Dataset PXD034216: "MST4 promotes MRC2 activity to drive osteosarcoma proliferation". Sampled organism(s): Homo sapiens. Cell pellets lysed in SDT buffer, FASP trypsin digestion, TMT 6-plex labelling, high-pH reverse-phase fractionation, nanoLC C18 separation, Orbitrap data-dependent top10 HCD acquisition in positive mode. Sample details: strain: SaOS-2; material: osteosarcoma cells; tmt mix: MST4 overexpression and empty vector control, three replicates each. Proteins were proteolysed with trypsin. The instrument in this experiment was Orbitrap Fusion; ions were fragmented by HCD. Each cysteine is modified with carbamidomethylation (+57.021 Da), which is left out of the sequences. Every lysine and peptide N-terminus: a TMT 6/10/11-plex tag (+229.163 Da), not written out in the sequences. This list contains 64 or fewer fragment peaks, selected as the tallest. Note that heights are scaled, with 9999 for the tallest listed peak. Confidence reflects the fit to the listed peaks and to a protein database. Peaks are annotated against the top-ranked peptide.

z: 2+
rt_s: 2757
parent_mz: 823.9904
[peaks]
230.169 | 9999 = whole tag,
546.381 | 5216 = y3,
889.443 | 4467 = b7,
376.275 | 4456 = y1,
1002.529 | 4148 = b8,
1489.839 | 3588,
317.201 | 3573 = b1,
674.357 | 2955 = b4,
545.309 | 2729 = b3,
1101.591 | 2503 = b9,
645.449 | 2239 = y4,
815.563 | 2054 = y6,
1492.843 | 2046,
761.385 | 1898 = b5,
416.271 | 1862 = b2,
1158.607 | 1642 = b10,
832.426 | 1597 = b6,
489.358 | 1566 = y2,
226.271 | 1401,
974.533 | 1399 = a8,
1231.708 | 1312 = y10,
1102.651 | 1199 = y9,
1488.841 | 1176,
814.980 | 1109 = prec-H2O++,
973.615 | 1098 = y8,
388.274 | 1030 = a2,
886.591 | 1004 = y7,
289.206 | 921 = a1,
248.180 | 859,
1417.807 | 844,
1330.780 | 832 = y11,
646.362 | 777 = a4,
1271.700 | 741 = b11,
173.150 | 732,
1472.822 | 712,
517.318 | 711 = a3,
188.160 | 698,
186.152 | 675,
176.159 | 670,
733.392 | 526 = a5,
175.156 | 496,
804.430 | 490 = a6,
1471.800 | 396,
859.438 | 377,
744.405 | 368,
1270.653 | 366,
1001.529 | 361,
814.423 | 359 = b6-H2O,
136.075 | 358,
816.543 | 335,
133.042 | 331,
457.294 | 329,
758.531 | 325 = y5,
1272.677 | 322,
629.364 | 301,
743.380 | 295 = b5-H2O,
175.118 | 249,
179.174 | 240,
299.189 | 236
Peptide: SVEESAGLVGLK (prob. 99%)
Elemental formula: C67[13C]8H129N15[15N]2O23
Monoisotopic mass: 1645.9656 Da
Explained intensity: 78%
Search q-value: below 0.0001
Protein: Protein FMC1 homolog (FMC1, Q96HJ9)
Location: 90-101
Residues the ladder does not order: none